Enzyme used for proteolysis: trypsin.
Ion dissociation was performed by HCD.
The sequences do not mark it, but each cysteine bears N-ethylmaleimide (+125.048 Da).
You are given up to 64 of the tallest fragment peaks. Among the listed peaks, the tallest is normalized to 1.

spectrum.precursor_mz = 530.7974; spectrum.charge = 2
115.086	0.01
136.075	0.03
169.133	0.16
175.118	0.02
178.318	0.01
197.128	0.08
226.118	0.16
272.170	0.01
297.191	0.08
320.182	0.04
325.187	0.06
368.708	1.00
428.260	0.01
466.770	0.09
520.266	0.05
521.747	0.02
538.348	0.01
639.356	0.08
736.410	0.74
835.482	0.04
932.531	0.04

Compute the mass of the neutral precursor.
The expression (m/z − 1.00728) × 2 evaluates to 1059.580 Da.

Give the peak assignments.
175.118 is y1 +R, 272.170 is y2 +P, 428.260 is y4 +GV, 639.356 is y6 +PN, 320.182 is y6(2+), 736.410 is y7 +P, 368.708 is y7(2+), 835.482 is y8 +V, 932.531 is y9 +P, 466.770 is y9(2+), 226.118 is b3 +GAP, 325.187 is b4 +V, 297.191 is a4, 169.133 is internal-PV-CO, 197.128 is internal-PV

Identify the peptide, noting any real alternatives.
1. GAPVPPNGVPR (confidence 0.99)